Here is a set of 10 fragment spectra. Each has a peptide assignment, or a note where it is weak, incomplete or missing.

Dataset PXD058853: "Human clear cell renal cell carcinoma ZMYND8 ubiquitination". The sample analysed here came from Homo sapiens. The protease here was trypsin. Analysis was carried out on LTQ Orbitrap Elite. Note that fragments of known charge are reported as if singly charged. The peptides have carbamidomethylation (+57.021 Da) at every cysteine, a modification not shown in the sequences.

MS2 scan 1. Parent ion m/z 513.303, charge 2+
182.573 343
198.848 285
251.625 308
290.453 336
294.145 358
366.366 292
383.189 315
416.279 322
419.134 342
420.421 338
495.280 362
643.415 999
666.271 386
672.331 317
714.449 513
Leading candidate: no confident match

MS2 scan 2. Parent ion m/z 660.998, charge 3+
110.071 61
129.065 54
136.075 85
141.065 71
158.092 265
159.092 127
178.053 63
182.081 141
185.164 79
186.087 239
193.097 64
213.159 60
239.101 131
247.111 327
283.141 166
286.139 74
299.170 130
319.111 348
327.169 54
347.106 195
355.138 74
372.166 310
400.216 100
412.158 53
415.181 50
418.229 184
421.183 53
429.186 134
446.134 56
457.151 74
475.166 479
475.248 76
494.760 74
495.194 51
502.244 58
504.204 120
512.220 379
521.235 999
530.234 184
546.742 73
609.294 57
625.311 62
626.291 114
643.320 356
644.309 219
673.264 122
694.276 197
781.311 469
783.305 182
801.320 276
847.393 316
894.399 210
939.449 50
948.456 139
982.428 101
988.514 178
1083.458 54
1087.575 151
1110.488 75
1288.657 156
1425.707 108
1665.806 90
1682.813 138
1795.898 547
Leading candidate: NAIEQHPVVVISGDTGCGK, 0.99
Mods: only the fixed ones
Protein's organism: Homo sapiens
Ion assignments:
1795.898 y(17)
781.311 y(8)
158.092 a(2)
186.087 b(2)
894.399 y(9)
694.276 y(7)
988.514 b(9)
1288.657 y(13)
1087.575 b(10)
1682.813 y(16)
299.170 b(3)
1425.707 y(14)
1665.806 y(16)-17
494.760 b(9)^2
110.071 immonium H
421.183 y(4)

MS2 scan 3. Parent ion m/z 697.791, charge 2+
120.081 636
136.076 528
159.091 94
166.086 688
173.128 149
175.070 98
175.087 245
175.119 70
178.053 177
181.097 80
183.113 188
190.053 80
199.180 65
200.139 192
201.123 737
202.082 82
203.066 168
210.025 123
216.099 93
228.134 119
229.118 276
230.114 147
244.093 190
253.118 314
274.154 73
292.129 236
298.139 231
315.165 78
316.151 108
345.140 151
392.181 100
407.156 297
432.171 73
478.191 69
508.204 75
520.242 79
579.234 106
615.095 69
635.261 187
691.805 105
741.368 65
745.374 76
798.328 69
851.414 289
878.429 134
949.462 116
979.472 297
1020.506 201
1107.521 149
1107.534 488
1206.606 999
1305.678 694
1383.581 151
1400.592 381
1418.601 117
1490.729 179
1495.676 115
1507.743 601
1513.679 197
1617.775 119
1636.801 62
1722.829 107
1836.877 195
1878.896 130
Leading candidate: DIYQDYTQDSF, 0.99
Mods: none
Protein's organism: Homo sapiens
Ion assignments:
201.123 a(2)
166.086 y(1)
120.081 immonium F
136.076 immonium Y
253.118 y(2)
407.156 internal-YQD
229.118 b(2)
635.261 b(5)
345.140 internal-TQD
579.234 y(5)-18
392.181 b(3)
520.242 b(4)
508.204 internal-QDYT
432.171 internal-TQDS
798.328 b(6)
478.191 y(4)-18

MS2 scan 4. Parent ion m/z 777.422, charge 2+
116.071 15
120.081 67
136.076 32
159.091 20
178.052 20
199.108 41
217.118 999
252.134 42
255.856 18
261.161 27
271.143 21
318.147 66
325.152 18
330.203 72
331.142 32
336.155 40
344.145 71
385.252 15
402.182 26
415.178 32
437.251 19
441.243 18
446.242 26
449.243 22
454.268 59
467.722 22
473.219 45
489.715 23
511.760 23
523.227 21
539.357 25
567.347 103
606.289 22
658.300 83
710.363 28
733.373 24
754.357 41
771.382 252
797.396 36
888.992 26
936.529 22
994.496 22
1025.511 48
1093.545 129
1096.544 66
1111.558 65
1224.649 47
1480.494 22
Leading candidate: AMQAAGQIPATALLPT, 0.99
Mods: none
Protein's organism: Homo sapiens
Ion assignments:
217.118 y(2)
771.382 b(8)
1093.545 b(12)-18
567.347 internal-PATALL
658.300 b(7)
330.203 y(3)
1111.558 b(12)
454.268 internal-PATAL
1224.649 b(13)
473.219 b(5)
199.108 y(2)-18
754.357 b(8)-17
331.142 b(3)
402.182 b(4)

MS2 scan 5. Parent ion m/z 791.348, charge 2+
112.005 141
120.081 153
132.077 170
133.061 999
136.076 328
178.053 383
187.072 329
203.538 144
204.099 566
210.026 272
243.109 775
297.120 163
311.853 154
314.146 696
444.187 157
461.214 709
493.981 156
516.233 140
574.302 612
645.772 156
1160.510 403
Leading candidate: NQAFIEMNTEEAAN, 0.90
Mods: none
Protein's organism: Homo sapiens
Ion assignments:
133.061 y(1)
243.109 b(2)
461.214 b(4)
314.146 b(3)
574.302 b(5)
204.099 y(2)
1160.510 b(10)-18
187.072 y(2)-17
297.120 b(3)-17
444.187 b(4)-17
120.081 immonium F

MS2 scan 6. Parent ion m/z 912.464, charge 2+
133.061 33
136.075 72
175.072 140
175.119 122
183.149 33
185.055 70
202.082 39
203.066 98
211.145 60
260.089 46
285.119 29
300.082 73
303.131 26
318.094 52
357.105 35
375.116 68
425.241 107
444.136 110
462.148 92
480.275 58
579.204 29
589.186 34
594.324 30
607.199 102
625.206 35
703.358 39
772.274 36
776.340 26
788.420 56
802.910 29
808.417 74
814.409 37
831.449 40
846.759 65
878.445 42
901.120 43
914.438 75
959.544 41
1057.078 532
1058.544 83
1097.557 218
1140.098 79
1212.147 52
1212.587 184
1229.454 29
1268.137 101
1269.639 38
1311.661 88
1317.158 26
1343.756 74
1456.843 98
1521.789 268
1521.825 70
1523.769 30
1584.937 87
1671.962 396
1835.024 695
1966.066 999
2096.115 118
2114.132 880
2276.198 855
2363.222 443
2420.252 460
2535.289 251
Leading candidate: NSTPLVDPSVYGYGVQK, 0.75
Ion assignments:
1521.789 y(14)
1097.557 y(10)
1212.587 y(11)
1311.661 y(12)
136.075 immonium Y
185.055 b(2)-17
202.082 b(2)
814.409 y(7)
594.324 y(5)
802.910 y(15)-18^2
285.119 b(3)-18
303.131 b(3)

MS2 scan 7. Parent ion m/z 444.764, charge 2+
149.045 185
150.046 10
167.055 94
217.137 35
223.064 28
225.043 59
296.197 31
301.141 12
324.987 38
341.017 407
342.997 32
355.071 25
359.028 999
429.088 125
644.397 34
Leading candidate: MIAVLVDK, 0.60
Ion assignments:
217.137 a(2)
644.397 y(6)

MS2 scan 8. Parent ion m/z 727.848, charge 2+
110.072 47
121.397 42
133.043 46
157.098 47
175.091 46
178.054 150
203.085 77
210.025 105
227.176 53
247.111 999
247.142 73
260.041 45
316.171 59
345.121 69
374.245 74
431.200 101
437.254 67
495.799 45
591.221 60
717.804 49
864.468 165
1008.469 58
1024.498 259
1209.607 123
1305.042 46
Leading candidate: HVTVWQLCPSPM, 0.75
Ion assignments:
247.111 y(2)
1024.498 b(8)
864.468 b(7)
431.200 y(4)
345.121 internal-CPS
437.254 b(4)
591.221 y(5)
110.072 immonium H
133.043 immonium C(cam)

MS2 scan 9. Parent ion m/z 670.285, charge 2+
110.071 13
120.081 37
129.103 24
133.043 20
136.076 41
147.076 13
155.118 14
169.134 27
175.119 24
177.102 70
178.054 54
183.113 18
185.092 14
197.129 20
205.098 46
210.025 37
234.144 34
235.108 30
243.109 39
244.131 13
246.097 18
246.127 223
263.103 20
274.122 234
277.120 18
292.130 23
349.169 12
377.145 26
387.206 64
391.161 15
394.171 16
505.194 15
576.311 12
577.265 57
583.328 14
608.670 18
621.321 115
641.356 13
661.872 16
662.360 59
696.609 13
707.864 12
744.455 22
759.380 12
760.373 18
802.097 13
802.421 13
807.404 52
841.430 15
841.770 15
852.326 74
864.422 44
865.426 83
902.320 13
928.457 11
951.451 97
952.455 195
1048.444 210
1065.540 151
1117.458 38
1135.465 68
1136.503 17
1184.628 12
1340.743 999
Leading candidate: GFSPVCDPMDSK, 0.99
Mods: only the fixed ones
Protein's organism: Homo sapiens
Ion assignments:
274.122 b(3)-18
1048.444 y(9)
852.326 y(7)
177.102 a(2)
1135.465 y(10)
577.265 y(5)
205.098 b(2)
1117.458 y(10)-18
120.081 immonium F
234.144 y(2)
129.103 y(1)-18
292.130 b(3)
133.043 immonium C(cam)
349.169 y(3)

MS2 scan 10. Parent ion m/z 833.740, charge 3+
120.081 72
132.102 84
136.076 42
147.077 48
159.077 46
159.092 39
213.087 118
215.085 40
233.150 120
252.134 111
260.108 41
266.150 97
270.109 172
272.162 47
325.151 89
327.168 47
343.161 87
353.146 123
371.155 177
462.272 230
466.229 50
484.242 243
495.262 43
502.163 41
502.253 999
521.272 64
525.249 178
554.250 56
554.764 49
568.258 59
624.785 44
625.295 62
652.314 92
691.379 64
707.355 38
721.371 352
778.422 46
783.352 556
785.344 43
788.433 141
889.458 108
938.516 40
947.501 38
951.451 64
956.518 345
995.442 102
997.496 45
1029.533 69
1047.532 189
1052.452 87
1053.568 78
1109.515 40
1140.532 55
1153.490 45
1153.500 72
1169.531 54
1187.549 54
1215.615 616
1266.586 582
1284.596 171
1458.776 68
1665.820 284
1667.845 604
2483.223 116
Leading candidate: GAMPPAPVPAGTPAPPGPATMMPDGTL, 0.90
Mods: none
Protein's organism: Homo sapiens
Ion assignments:
502.253 y(5)
1215.615 b(14)
1266.586 y(13)-18
721.371 b(8)
484.242 y(5)-18
462.272 internal-PPAPV
1047.532 b(12)
525.249 b(6)
371.155 internal-PDGT
270.109 internal-PDG
1284.596 y(13)
233.150 y(2)
213.087 internal-PD
252.134 internal-PPG
889.458 b(10)
266.150 internal-PPA
132.102 y(1)
1029.533 b(12)-18
521.272 internal-PPGPAT
1169.531 y(12)-18
1187.549 y(12)
327.168 internal-PAGT
272.162 y(3)-18
159.077 internal-GT
260.108 b(3)